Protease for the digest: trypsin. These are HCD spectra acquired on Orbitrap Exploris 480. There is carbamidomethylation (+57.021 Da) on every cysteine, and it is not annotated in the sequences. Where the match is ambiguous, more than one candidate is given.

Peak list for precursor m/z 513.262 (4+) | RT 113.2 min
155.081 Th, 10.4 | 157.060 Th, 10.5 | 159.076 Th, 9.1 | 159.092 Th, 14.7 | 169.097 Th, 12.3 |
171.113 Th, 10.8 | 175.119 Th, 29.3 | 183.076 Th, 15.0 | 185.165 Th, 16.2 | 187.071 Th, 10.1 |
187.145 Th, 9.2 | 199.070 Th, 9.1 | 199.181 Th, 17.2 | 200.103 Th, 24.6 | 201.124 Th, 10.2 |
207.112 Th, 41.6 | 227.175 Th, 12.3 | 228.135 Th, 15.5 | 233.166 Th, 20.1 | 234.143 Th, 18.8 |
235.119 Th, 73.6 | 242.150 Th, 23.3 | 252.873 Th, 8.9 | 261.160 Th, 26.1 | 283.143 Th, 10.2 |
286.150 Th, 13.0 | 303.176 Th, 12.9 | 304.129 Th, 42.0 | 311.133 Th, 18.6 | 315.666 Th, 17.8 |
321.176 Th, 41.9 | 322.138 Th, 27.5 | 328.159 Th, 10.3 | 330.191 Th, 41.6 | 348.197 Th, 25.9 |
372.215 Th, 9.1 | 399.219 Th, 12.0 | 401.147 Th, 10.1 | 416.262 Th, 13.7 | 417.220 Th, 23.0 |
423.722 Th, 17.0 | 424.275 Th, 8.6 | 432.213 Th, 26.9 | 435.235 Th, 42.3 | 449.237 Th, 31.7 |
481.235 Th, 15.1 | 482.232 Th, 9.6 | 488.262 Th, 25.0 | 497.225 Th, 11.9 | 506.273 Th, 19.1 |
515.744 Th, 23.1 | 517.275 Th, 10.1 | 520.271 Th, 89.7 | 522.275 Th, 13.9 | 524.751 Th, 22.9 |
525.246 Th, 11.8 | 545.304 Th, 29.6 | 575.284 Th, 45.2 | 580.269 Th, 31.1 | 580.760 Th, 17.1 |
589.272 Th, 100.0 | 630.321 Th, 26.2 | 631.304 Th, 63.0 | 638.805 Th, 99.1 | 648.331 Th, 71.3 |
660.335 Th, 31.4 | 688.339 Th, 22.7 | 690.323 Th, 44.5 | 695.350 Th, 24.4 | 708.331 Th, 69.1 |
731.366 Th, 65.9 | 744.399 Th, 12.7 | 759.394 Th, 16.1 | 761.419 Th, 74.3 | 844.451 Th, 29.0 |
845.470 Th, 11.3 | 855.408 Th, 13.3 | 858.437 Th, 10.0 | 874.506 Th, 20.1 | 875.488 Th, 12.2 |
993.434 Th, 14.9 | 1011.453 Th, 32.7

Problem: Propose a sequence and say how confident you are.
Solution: HPLSASDFSSFLLQAQSSK
Reliability: 99%

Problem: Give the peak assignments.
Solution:
234.143,y2
321.176,y3
449.237,y4
520.271,y5
648.331,y6
761.419,y7
874.506,y8
235.119,b2
348.197,b3
435.235,b4
506.273,b5
708.331,b7
855.408,b8
432.213,y4-NH3
630.321,y6-H2O
631.304,y6-NH3
315.666,y6-H2O++
744.399,y7-NH3
330.191,b3-H2O
417.220,b4-H2O
488.262,b5-H2O
575.284,b6-H2O
690.323,b7-H2O
1011.453,b10-H2O
159.076,internal-SA
199.181,internal-LL-CO
200.103,internal-QA
201.124,internal-LS
227.175,internal-LL
233.166,internal-FL-CO
242.150,internal-LQ
261.160,internal-FL
304.129,internal-FSS-H2O
322.138,internal-FSS
328.159,internal-QAQ
Probably co-isolated: RHINTHSDSEVLLNVLADELQR (5+), giving y1 175.119, y2 303.176, y3 416.262, y4 545.304, y5 660.335, y6 731.366, y7 844.451